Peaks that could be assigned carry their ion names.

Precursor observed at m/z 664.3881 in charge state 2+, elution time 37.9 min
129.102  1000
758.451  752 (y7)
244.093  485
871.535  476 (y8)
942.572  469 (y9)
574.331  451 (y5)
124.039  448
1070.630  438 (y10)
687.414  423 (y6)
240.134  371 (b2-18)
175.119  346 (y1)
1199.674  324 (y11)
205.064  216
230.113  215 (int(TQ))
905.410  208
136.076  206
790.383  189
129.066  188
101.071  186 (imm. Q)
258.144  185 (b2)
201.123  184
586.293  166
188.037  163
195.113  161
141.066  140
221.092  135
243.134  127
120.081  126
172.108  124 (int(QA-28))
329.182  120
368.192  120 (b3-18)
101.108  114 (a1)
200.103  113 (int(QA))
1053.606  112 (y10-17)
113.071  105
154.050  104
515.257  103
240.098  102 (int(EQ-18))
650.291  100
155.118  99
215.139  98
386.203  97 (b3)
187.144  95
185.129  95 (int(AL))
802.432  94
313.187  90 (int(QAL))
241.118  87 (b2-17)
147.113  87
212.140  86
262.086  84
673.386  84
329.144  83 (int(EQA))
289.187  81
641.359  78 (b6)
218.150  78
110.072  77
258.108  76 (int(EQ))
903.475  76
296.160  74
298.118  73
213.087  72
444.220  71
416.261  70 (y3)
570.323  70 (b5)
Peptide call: KEQALALGTQLR (secure, 99%)
Modifications: none; Molecular formula: C57H102N18O18; Calculated monoisotopic mass: 1326.7619 Da; Share of listed intensity explained: 50%; Backbone bonds with an ion: 9 of 11; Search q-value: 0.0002; Order taken from the database: G8-T9, Q10-L11

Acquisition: The sample material stems from Synechococcus elongatus PCC 7942 = FACHB-805. The study examines how thylakoid membranes and photosynthetic complexes are formed in the cyanobacterium Synechococcus elongatus PCC 7942. Thylakoid biogenesis was modulated by light: cultures were grown 14 days under growth light or high light, then the high-light culture was moved to low light for 5 days. Thylakoid membrane proteomes were compared across these stages by label-free quantification. The sample: strain: PCC 7942; material: isolated thylakoid membranes; genotype: wild type; medium: BG11; treatment: growth light (40 µmol photons m-2 s-1); time: 14 days. Peptides were produced with trypsin as the protease. Tandem mass spectra were obtained on Q Exactive.